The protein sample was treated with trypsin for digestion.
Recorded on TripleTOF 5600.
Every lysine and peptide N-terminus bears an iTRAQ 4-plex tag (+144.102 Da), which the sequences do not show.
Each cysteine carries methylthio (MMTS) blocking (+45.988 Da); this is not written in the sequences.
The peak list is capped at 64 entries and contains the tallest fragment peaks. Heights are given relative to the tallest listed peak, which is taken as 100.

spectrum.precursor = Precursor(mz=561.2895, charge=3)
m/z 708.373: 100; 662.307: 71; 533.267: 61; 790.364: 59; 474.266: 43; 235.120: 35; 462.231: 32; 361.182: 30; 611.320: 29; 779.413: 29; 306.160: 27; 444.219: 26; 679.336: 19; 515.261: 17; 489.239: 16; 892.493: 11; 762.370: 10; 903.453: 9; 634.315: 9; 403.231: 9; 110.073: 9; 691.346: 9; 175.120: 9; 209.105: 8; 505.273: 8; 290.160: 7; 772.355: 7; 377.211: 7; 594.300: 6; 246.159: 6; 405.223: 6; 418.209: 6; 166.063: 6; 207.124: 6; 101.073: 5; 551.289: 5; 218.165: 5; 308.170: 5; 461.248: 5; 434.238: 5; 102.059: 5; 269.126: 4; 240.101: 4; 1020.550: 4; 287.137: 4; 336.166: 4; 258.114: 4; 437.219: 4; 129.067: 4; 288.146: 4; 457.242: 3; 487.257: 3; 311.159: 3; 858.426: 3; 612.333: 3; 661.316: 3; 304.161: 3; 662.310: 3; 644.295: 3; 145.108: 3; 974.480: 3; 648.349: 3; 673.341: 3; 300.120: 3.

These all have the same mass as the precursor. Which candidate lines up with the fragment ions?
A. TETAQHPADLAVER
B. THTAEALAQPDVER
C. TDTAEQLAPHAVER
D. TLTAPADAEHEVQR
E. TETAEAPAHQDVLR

C - TDTAEQLAPHAVER. b and y ions matched: 5 for A, 4 for B, 17 for C, 3 for D and 2 for E.

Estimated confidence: 0.99
Peak identities:
ion	m/z
y6	708.373
b4	533.267
b6	790.364
y4	474.266
internal-PH	235.120
b3	462.231
b2	361.182
y5	611.320
y7	779.413
b3-H2O	444.219
b4-H2O	515.261
y8	892.493
a6	762.370
b7	903.453
a5	634.315
y3	403.231
immonium H	110.073
y6-NH3	691.346
y1	175.120
a4	505.273
b6-H2O	772.355
y5-NH3	594.300
b1	246.159
internal-PHAV	405.223
internal-PH-CO	207.124
a1	218.165
internal-HAV	308.170
a3	434.238
y9	1020.550
y2-NH3	287.137
y4-NH3	457.242
y2	304.161
b5	662.310
b5-H2O	644.295
cleaved tag	145.108
b8	974.480